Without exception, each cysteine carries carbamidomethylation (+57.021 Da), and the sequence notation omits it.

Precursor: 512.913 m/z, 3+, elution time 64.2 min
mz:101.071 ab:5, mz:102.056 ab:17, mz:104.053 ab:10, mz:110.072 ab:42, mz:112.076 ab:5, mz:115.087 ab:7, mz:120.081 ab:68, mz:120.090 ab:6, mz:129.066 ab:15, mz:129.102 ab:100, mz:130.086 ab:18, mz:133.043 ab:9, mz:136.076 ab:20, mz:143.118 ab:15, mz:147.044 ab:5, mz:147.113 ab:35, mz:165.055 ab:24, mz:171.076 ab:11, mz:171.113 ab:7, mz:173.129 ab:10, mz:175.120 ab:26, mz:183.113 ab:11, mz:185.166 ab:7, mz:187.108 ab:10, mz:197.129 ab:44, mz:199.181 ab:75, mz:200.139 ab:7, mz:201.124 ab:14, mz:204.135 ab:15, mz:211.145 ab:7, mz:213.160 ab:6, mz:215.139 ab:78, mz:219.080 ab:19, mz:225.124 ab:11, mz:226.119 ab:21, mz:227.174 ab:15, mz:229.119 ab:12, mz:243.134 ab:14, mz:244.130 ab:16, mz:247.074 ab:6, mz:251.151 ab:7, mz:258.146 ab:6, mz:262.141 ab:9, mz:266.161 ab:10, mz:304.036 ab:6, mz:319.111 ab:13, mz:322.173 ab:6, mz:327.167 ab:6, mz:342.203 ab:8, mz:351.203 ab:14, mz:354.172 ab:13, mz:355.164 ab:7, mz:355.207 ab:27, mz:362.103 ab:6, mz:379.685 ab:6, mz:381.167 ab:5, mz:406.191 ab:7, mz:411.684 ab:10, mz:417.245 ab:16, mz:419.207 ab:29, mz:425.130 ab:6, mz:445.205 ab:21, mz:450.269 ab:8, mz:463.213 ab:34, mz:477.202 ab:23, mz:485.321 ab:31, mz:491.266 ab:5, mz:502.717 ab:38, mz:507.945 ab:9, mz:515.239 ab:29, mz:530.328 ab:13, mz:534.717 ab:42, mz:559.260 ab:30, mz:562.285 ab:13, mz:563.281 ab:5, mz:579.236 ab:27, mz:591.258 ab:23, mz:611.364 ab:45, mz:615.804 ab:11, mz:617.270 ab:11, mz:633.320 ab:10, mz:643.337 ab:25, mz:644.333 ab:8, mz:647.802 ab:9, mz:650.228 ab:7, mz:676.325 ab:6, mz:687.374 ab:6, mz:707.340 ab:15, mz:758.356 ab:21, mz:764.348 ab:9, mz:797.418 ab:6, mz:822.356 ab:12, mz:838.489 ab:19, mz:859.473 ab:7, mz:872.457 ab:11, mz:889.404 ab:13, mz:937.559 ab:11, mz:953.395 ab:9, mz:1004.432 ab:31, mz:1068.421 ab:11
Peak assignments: {"y1": 175.120, "y3": 419.207, "y4": 579.236, "y5": 707.340, "y5^2": 354.172, "y6": 822.356, "y6^2": 411.684, "y7": 953.395, "y7^2": 477.202, "y8": 1068.421, "y8^2": 534.717, "y9^2": 591.258, "y10^2": 647.802, "b2": 243.134, "y3-CH4SO": 355.207, "y4-CH4SO": 515.239, "y5-CH4SO": 643.337, "y5-CH4SO^2": 322.173, "y6-CH4SO": 758.356, "y6-CH4SO^2": 379.685, "y7-CH4SO": 889.404, "y7-CH4SO^2": 445.205, "y8-CH4SO": 1004.432, "y8-CH4SO^2": 502.717, "y9-CH4SO^2": 559.260, "y10-CH4SO^2": 615.804, "b2-H2O": 225.124, "a1": 102.056, "a2": 215.139, "int(IID)": 342.203, "int(DMD)": 362.103, "immonium M": 104.053, "immonium C(cam)": 133.043}
Peptide call: EIIIDMDKCPM(ox)R - 99%
PTMs: oxidation on M11
Molecular formula: C63H109N17O21S3
Source protein: GTPase Obg (obgE, A0AAI8MM32)
Residues: 102-113
Species: Helicobacter cinaedi
Observed mass: 1535.717 Da
Order not fixed by the main ion series: E1-I2, P10-M11
Likely co-fragmented peptide: KHIVFFEAVGGSDK [z=3] - y1 147.113, y2 262.141, b2 266.161, y4 406.191, y5 463.213, y6 562.285, y7 633.320

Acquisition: Species of origin: Helicobacter cinaedi CCUG 18818 = ATCC BAA-847. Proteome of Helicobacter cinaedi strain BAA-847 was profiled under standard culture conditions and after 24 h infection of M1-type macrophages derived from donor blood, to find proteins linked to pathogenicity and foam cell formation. Experimental condition: strain: ATCC BAA-847. Proteolysis: trypsin. For these measurements the instrument was Q Exactive HF.